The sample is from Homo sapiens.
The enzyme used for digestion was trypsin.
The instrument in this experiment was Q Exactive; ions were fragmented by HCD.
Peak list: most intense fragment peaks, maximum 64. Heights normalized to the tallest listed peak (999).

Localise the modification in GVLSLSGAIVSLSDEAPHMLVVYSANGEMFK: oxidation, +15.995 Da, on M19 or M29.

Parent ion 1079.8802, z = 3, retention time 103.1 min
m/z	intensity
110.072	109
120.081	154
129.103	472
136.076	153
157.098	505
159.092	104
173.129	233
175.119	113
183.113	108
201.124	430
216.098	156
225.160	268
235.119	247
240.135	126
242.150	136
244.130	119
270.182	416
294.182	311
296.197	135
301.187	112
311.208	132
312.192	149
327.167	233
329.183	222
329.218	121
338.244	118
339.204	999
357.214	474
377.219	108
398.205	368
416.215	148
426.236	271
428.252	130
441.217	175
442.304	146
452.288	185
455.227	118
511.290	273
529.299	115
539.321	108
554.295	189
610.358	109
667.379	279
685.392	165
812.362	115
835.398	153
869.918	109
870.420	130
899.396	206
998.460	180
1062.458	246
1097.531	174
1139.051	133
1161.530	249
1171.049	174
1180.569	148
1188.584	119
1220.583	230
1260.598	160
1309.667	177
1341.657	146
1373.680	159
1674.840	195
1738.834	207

The peptide is GVLSLSGAIVSLSDEAPHMLVVYSANGEM(ox)FK; the site is M29. Judged by y3 at 441.217, y8 at 899.396 and y10 at 1161.530, the fit is to M29 and not to M19.

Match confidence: 0.99
Labelled peaks:
339.204 → b4-18
157.098 → b2
357.214 → b4
129.103 → a2
201.124 → internal-LS
270.182 → b3
294.182 → y2
667.379 → b8-18
1161.530 → y10
235.119 → internal-PH
1062.458 → y9
173.129 → internal-LS-28
1220.583 → y22^2+
329.183 → internal-LSGA
1738.834 → y15
899.396 → y8
1674.840 → y15-64
452.288 → b5-18
998.460 → y9-64
441.217 → y3
1171.049 → y21^2+
1097.531 → y10-64
685.392 → b8
1260.598 → y11
1373.680 → y12
216.098 → internal-SGA
120.081 → imm. F
835.398 → y8-64
136.076 → imm. Y
242.150 → internal-GAI
1139.051 → y21-64^2+
870.420 → y15^2+ isotope
329.218 → a4
1188.584 → y22-64^2+
812.362 → y7
110.072 → imm. H
869.918 → y15^2+
539.321 → b6-18
377.219 → y3-64
183.113 → internal-LS-18